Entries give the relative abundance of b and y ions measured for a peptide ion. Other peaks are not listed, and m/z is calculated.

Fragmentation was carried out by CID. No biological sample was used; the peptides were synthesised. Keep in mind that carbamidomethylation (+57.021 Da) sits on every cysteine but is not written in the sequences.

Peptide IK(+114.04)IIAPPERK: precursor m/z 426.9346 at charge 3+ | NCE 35
152.111  10 (y2^2);
265.158  20 (y4^2);
303.214  30 (y2);
313.685  1000 (y5^2);
327.221  20 (b5^2);
349.203  70 (y6^2);
356.229  30 (b2);
375.747  30 (b6^2);
405.745  80 (y7^2);
432.257  20 (y3);
462.287  90 (y8^2);
469.313  50 (b3);
529.309  520 (y4);
566.846  40 (b9^2);
582.397  140 (b4);
583.356  140 (y9^2);
626.362  250 (y5);
653.434  440 (b5);
697.399  30 (y6)

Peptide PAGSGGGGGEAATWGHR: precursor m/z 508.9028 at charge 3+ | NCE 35
169.097  120 (b2);
175.119  50 (y1);
226.119  50 (b3);
278.143  60 (y4^2);
312.178  70 (y2);
313.151  60 (b4);
328.667  130 (y5^2);
364.185  120 (y6^2);
369.199  340 (y3);
370.172  70 (b5);
399.704  230 (y7^2);
427.194  40 (b6);
464.225  40 (y8^2);
484.215  60 (b7);
492.736  40 (y9^2);
521.247  20 (y10^2);
541.237  60 (b8);
549.757  40 (y11^2);
555.279  420 (y4);
598.258  160 (b9);
650.295  160 (y14^2);
656.326  380 (y5);
675.795  60 (b16^2);
678.806  1000 (y15^2);
714.324  710 (y16^2);
727.363  380 (y6);
798.338  260 (b11);
869.375  110 (b12);
970.422  50 (b13);
984.465  10 (y9)

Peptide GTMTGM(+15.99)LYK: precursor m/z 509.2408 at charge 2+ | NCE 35
159.076  32 (b2);
310.176  161 (y2);
391.165  194 (b4);
423.260  65 (y3);
430.206  1000 (y7^2);
480.730  97 (y8^2);
570.296  32 (y4);
627.317  516 (y5);
708.305  65 (b7);
728.365  581 (y6);
859.405  323 (y7);
871.369  161 (b8)

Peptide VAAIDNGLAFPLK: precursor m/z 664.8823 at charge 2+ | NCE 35
242.150  180 (b3);
260.197  30 (y2);
355.234  120 (b4);
357.250  980 (y3);
470.261  90 (b5);
487.769  10 (y9^2);
504.318  800 (y4);
544.311  60 (y10^2);
575.355  340 (y5);
579.830  420 (y11^2);
584.304  70 (b6);
615.348  90 (y12^2);
641.325  30 (b7);
688.439  70 (y6);
745.461  210 (y7);
754.409  90 (b8);
825.446  320 (b9);
859.504  350 (y8);
972.515  560 (b10);
974.531  1000 (y9);
1069.568  10 (b11);
1087.615  280 (y10);
1158.652  280 (y11);
1182.652  100 (b12);
1229.689  20 (y12)

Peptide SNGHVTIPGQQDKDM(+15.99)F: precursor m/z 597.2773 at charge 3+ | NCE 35
400.168  20 (y6^2);
432.222  20 (b9^2);
464.197  20 (y7^2);
495.231  20 (b5);
496.251  82 (b10^2);
541.235  1000 (y9^2);
556.244  41 (y4);
560.281  122 (b11^2);
671.271  122 (y5);
709.363  571 (b7);
739.355  102 (b14^2);
799.329  143 (y6);
812.873  898 (b15^2);
863.437  20 (b9);
991.496  20 (b10)

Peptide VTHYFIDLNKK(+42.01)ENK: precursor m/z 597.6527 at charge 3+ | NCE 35
201.123  21 (b2);
261.156  128 (y2);
338.182  106 (b3);
344.703  21 (y5^2);
381.203  21 (b6^2);
401.725  43 (y6^2);
438.716  43 (b7^2);
458.267  575 (y7^2);
501.246  149 (b4);
515.780  128 (y8^2);
552.280  64 (b9^2);
560.304  255 (y4);
572.322  213 (y9^2);
616.327  43 (b10^2);
645.856  468 (y10^2);
648.314  106 (b5);
688.399  85 (y5);
701.380  149 (b11^2);
727.388  1000 (y11^2);
761.398  64 (b6);
765.901  341 (b12^2);
795.917  702 (y12^2);
802.442  170 (y6);
822.923  170 (b13^2);
846.441  106 (y13^2);
876.425  298 (b7);
915.526  21 (y7);
1030.553  64 (y8);
1103.552  43 (b9)

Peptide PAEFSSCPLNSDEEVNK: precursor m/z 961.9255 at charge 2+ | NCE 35
298.140  50 (b3);
360.224  40 (y3);
445.208  100 (b4);
489.267  50 (y4);
532.240  50 (b5);
618.309  100 (y5);
619.272  50 (b6);
733.336  80 (y6);
779.303  150 (b7);
813.359  30 (y14^2);
820.368  180 (y7);
877.881  40 (y15^2);
934.411  210 (y8);
989.440  60 (b9);
1047.495  30 (y9);
1103.483  60 (b10);
1144.548  1000 (y10);
1190.515  30 (b11);
1304.579  230 (y11);
1305.542  190 (b12);
1391.611  210 (y12);
1434.584  30 (b13);
1478.643  180 (y13);
1563.627  40 (b14);
1625.711  100 (y14);
1662.695  60 (b15);
1754.754  20 (y15);
1776.738  20 (b16)

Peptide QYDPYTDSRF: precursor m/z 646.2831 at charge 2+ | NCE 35
292.129  125 (b2);
407.156  188 (b3);
409.219  562 (y3);
443.209  1000 (y7^2);
500.722  250 (y8^2);
524.246  562 (y4);
563.744  500 (b9^2);
625.294  750 (y5);
788.357  125 (y6);
883.347  125 (b7);
885.410  812 (y7);
1000.437  438 (y8)

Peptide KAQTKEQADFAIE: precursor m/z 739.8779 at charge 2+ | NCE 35
261.145  40 (y2);
328.198  20 (b3);
332.182  20 (y3);
407.725  10 (b7^2);
429.246  50 (b4);
443.243  30 (b8^2);
479.250  50 (y4);
500.757  50 (b9^2);
557.341  110 (b5);
574.291  120 (b10^2);
576.283  10 (y10^2);
594.277  20 (y5);
609.809  400 (b11^2);
640.312  40 (y11^2);
665.314  110 (y6);
666.351  1000 (b12^2);
675.830  60 (y12^2);
686.383  80 (b6);
793.373  20 (y7);
814.442  80 (b7);
885.479  80 (b8);
922.415  20 (y8);
1000.506  180 (b9);
1050.510  10 (y9);
1147.574  50 (b10);
1151.558  20 (y10);
1218.611  70 (b11);
1279.616  10 (y11);
1350.654  30 (y12)

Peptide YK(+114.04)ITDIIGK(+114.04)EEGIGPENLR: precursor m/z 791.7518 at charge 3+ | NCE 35
288.203  20 (y2);
314.674  20 (y5^2);
343.185  10 (y6^2);
399.727  20 (y7^2);
402.246  50 (y3);
406.208  130 (b2);
424.729  10 (b6^2);
492.759  10 (y9^2);
519.293  150 (b3);
531.289  10 (y4);
557.280  10 (y10^2);
620.340  60 (b4);
628.341  360 (y5);
630.851  90 (b9^2);
678.349  90 (y11^2);
685.363  1000 (y6);
695.372  60 (b10^2);
706.860  190 (y12^2);
735.367  160 (b5);
759.894  120 (b11^2);
763.402  180 (y13^2);
798.447  100 (y7);
819.944  80 (y14^2);
844.946  180 (b13^2);
848.451  210 (b6);
855.468  400 (y8);
873.457  170 (b14^2);
877.458  60 (y15^2);
921.983  20 (b15^2);
927.981  290 (y16^2);
961.535  380 (b7);
984.511  760 (y9);
986.505  90 (b16^2);
1018.557  60 (b8);
1043.526  40 (b17^2);
1100.068  20 (b18^2);
1105.592  10 (y18^2);
1113.553  150 (y10);
1260.695  30 (b9);
1355.691  10 (y11);
1412.713  30 (y12)

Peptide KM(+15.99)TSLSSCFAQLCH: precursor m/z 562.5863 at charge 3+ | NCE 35
215.099  10 (y3^2);
276.138  30 (b2);
279.129  70 (y4^2);
314.647  170 (y5^2);
316.107  410 (y2);
332.670  50 (b6^2);
376.186  120 (b7^2);
377.185  50 (b3);
388.181  220 (y6^2);
429.191  640 (y3);
456.202  240 (b8^2);
464.217  50 (b4);
468.197  180 (y7^2);
511.713  380 (y8^2);
529.736  640 (b9^2);
555.229  20 (y9^2);
557.250  20 (y4);
565.254  10 (b10^2);
577.301  170 (b5);
611.771  220 (y10^2);
628.287  920 (y5);
629.284  1000 (b11^2);
655.287  50 (y11^2);
664.333  200 (b6);
685.826  810 (b12^2);
705.811  50 (y12^2);
751.365  170 (b7);
765.841  330 (b13^2);
775.356  550 (y6);
779.328  430 (y13^2);
911.396  230 (b8);
935.386  60 (y7);
1022.418  20 (y8);
1058.464  80 (b9);
1129.502  50 (b10)

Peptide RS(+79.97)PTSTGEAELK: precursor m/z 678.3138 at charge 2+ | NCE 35
260.197  280 (y2);
324.107  600 (b2);
389.239  30 (y3);
448.679  40 (b8^2);
460.277  260 (y4);
484.198  40 (b9^2);
516.764  20 (y10^2);
522.207  20 (b4);
548.719  50 (b10^2);
589.319  30 (y5);
600.263  10 (y11^2);
609.239  20 (b5);
646.341  170 (y6);
710.287  20 (b6);
747.388  120 (y7);
767.308  20 (b7);
834.420  80 (y8);
896.351  230 (b8);
935.468  20 (y9);
967.388  80 (b9);
1032.521  1000 (y10);
1096.431  380 (b10);
1199.519  20 (y11);
1209.515  190 (b11)

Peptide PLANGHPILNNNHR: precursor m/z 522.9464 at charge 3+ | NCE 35
211.144  60 (b2);
282.181  30 (b3);
295.656  20 (b6^2);
384.199  20 (y6^2);
400.724  80 (b8^2);
453.246  20 (b5);
457.266  50 (b9^2);
489.267  380 (y8^2);
514.288  20 (b10^2);
540.264  20 (y4);
557.797  20 (y9^2);
586.308  40 (y10^2);
590.305  170 (b6);
643.329  110 (y11^2);
654.307  70 (y5);
678.848  1000 (y12^2);
696.860  20 (b13^2);
735.390  280 (y13^2);
767.391  110 (y6);
800.441  10 (b8);
977.528  60 (y8)